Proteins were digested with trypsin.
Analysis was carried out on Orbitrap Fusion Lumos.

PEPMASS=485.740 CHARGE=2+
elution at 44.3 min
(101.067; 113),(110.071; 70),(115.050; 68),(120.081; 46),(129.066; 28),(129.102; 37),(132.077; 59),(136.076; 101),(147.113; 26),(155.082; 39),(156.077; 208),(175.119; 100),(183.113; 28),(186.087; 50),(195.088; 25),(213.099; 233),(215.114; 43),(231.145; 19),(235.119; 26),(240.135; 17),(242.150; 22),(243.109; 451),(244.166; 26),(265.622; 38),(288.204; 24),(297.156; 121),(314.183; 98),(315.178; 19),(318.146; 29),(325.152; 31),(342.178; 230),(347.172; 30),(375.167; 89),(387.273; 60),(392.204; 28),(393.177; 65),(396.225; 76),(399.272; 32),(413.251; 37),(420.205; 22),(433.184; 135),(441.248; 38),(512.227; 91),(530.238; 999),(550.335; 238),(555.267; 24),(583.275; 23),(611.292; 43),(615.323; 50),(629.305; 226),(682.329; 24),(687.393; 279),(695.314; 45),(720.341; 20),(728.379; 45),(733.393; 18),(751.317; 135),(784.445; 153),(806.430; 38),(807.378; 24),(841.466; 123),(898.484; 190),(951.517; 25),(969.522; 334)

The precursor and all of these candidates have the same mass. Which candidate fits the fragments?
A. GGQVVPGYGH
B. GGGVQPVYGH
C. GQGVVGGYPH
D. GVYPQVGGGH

Answer: A

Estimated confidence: confident
Identified fragments: 530.238 (y5), 243.109 (b3), 213.099 (y2), 342.178 (b4), 629.305 (y6), 156.077 (y1), 433.184 (y4), 136.076 (Imm-Y), 314.183 (a4), 375.167 (int(PGYG)), 110.071 (Imm-H), 115.050 (b2), 186.087 (int(GQ)), 728.379 (y7), 215.114 (a3), 155.082 (int(PG)), 265.622 (y5++), 441.248 (b5), 413.251 (a5), 325.152 (b4-NH3), 318.146 (int(PGY)), 195.088 (y2-H2O), 420.205 (y8-NH3++)